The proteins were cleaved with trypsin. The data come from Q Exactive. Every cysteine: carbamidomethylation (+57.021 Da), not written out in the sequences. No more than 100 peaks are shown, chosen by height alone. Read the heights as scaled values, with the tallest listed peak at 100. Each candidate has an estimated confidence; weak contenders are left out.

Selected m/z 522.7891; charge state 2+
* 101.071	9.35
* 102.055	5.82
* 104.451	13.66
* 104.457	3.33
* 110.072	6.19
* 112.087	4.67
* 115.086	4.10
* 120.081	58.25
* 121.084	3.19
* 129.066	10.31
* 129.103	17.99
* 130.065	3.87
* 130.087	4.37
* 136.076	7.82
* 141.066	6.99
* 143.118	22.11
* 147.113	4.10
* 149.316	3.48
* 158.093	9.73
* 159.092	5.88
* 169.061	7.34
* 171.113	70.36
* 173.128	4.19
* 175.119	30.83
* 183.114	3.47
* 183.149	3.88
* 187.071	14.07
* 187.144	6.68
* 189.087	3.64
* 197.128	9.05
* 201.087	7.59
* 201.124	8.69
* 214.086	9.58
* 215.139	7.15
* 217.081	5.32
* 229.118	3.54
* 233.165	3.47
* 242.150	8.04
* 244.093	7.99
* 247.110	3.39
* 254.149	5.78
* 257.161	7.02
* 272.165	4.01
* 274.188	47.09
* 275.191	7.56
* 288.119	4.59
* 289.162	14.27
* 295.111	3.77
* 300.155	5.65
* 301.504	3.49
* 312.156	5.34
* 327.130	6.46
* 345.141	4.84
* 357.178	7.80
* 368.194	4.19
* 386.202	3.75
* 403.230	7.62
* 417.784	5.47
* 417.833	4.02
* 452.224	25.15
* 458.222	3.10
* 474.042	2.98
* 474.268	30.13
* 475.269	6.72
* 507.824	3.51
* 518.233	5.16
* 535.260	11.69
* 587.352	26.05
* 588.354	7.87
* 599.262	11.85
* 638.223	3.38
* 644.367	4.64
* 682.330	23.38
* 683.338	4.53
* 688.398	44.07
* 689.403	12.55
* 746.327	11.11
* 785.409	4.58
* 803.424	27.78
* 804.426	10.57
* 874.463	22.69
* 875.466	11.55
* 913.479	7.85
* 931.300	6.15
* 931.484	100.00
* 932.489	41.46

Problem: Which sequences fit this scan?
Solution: IGADTLAEVR (0.99)

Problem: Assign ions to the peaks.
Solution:
- int. GA-CO, 101.071
- immonium E, 102.055
- immonium R-NH3, 112.087
- int. GA, 129.066
- a2, 143.118
- y1-NH3, 158.093
- b2, 171.113
- y1, 175.119
- int. TL-CO, 187.144
- int. DT-CO, 189.087
- int. TL-H2O, 197.128
- int. AE, 201.087
- int. EV-CO, 201.124
- int. TL, 215.139
- int. DT, 217.081
- int. EV, 229.118
- b3, 242.150
- int. GAD, 244.093
- y2-NH3, 257.161
- y2, 274.188
- y2 iso1, 275.191
- int. ADT, 288.119
- int. GADT, 345.141
- b4, 357.178
- y3-NH3, 386.202
- y3, 403.230
- b5, 458.222
- y4, 474.268
- y4 iso1, 475.269
- y5, 587.352
- y5 iso1, 588.354
- y6, 688.398
- y6 iso1, 689.403
- y7-H2O, 785.409
- y7, 803.424
- y7 iso1, 804.426
- y8, 874.463
- y8 iso1, 875.466
- y9-H2O, 913.479
- y9, 931.484
- y9 iso1, 932.489
Further peaks fit a co-eluting peptide: EGIFM(ox)YGGR (2+, m/z 523.24): b2 187.071, y3 289.162, b3 300.155, y4 452.224, y5 599.262, y6 746.327